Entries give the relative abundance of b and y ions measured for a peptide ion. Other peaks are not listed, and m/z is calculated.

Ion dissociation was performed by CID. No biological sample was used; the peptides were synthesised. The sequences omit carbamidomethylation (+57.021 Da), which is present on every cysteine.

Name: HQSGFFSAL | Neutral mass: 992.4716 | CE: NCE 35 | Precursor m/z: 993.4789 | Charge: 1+
#mz Abund annotation
290.171 1 y3
353.157 4 b3
410.178 3 b4
437.239 3 y4
557.247 25 b5
584.308 1 y5
641.329 3 y6
704.315 59 b6
728.361 13 y7
791.347 43 b7
856.420 19 y8
862.384 100 b8

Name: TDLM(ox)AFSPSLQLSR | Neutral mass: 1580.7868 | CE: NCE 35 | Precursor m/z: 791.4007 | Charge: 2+
#mz Abund annotation
262.151 2 y2
330.166 1 b3
375.235 5 y3
400.735 1 y7(2+)
444.251 1 y8(2+)
477.201 6 b4
503.294 7 y4
517.785 1 y9(2+)
548.238 11 b5
553.304 2 y10(2+)
616.378 3 y5
626.821 7 y11(2+)
683.363 16 y12(2+)
695.307 29 b6
703.410 7 y6
740.877 4 y13(2+)
782.339 100 b7
800.462 52 y7
879.392 5 b8
887.495 64 y8
966.424 3 b9
1034.563 26 y9
1079.508 8 b10
1105.600 18 y10
1207.566 6 b11
1252.635 2 y11
1320.650 6 b12
1407.682 3 b13

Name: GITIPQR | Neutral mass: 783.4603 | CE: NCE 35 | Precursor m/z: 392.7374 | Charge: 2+
#mz Abund annotation
171.113 23 b2
175.119 2 y1
257.161 1 y4(2+)
272.160 14 b3
303.178 1 y2
307.685 17 y5(2+)
364.227 1 y6(2+)
385.245 49 b4
400.230 100 y3
482.297 1 b5
513.314 17 y4
610.356 2 b6
614.362 85 y5
727.446 1 y6

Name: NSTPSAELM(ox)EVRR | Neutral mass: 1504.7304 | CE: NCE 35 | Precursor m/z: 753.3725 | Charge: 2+
#mz Abund annotation
303.130 7 b3
331.220 4 y2
400.183 4 b4
410.229 14 y6(2+)
430.288 53 y3
487.215 3 b5
510.269 5 y8(2+)
558.252 9 b6
559.331 12 y4
602.311 100 y10(2+)
652.835 54 y11(2+)
666.317 8 b12(2+)
687.294 43 b7
696.351 48 y12(2+)
706.366 17 y5
800.378 2 b8
819.451 53 y6
947.414 4 b9
948.493 2 y7
1019.530 6 y8
1076.456 13 b10
1106.562 2 y9
1175.525 6 b11
1203.615 20 y10
1304.663 1 y11
1331.626 53 b12

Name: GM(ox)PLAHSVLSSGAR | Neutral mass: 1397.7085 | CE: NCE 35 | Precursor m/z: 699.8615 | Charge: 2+
#mz Abund annotation
205.064 1 b2
246.156 1 y2
302.117 1 b3
303.178 1 y3
345.201 1 y7(2+)
390.210 2 y4
405.202 1 b8(2+)
415.201 4 b4
457.246 4 y9(2+)
477.242 6 y5
486.238 5 b5
492.765 2 y10(2+)
505.260 1 b10(2+)
548.776 1 b11(2+)
549.307 2 y11(2+)
577.287 1 b12(2+)
590.326 9 y6
597.833 100 y12(2+)
623.297 8 b6
671.351 3 y13(2+)
689.394 5 y7
710.329 1 b7
776.426 23 y8
809.397 3 b8
913.485 30 y9
922.482 3 b9
984.522 18 y10
1009.514 1 b10
1096.546 1 b11
1097.606 2 y11
1153.567 1 b12
1194.659 9 y12
1224.604 1 b13

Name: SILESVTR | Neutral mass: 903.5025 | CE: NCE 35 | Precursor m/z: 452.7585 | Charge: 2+
#mz Abund annotation
175.119 2 y1
201.123 28 b2
276.167 5 y2
296.158 1 y5(2+)
314.207 10 b3
352.701 22 y6(2+)
375.235 5 y3
409.243 1 y7(2+)
443.250 22 b4
462.267 18 y4
530.282 2 b5
591.310 27 y5
629.350 2 b6
704.394 100 y6
730.398 2 b7
817.478 1 y7